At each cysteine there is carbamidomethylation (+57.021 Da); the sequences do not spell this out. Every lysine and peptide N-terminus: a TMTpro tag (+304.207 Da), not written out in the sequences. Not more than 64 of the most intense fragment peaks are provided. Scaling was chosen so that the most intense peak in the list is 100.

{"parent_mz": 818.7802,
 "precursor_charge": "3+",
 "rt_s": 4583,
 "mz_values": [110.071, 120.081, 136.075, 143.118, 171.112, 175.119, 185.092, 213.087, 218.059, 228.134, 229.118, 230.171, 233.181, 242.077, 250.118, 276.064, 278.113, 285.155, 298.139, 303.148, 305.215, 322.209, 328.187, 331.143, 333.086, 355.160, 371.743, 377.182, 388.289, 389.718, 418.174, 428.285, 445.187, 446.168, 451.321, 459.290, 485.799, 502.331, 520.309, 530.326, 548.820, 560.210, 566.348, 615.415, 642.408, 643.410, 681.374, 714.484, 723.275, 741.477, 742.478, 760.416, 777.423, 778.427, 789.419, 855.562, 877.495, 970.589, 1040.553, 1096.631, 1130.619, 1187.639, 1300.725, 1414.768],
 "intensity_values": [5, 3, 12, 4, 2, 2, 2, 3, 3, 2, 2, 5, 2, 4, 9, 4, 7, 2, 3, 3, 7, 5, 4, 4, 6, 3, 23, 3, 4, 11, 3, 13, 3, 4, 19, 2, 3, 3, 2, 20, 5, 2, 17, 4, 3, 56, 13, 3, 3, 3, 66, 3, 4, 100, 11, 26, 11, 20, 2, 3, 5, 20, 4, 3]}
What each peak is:
451.321,y1+ +K
566.348,y2+ +D
681.374,y3+ +D
778.427,y4+ +P
389.718,y4++
877.495,y5+ +V
1040.553,y6+ +Y
459.290,b2+ +PG
530.326,b3+ +A
643.410,b4+ +I
742.478,b5+ +V
855.562,b6+ +I
970.589,b7+ +D
1130.619,b8+ +C
1187.639,b9+ +G
1300.725,b10+ +I
1414.768,b11+ +N
760.416,y4-H2O+
502.331,a3+
615.415,a4+
714.484,a5+
143.118,int(GI-CO)
171.112,int(GI)
185.092,int(PD-CO)
213.087,int(PD)
218.059,int(CG)
228.134,int(IN)
229.118,int(ID)
250.118,int(NY-CO)
276.064,int(DC)
278.113,int(NY)
285.155,int(GIN)
328.187,int(VID)
331.143,int(CGI)
333.086,int(DCG)
377.182,int(NYV)
445.187,int(CGIN)
446.168,int(IDCG)
136.075,imm Y
305.215,intact tag
Peptide candidates:
- PGAIVIDCGINYVPDDK (almost certain, 99%)
Modifications: only the fixed ones; Elemental formula: C97[13C]14H178N22[15N]4O33S; Calculated monoisotopic mass: 2453.3121 Da; Mass error: +2.7 ppm; Matched intensity: 81%; Backbone bonds with an ion: 15 of 16; Species: Homo sapiens

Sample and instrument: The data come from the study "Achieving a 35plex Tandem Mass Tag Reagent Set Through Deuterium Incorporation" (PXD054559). The sample derives from Homo sapiens. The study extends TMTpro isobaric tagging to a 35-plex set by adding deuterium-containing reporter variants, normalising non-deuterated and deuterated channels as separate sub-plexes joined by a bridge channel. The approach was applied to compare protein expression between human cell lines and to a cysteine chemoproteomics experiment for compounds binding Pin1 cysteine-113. Sample conditions: material: cells. Proteolysis was carried out with trypsin. The data were collected using HCD fragmentation.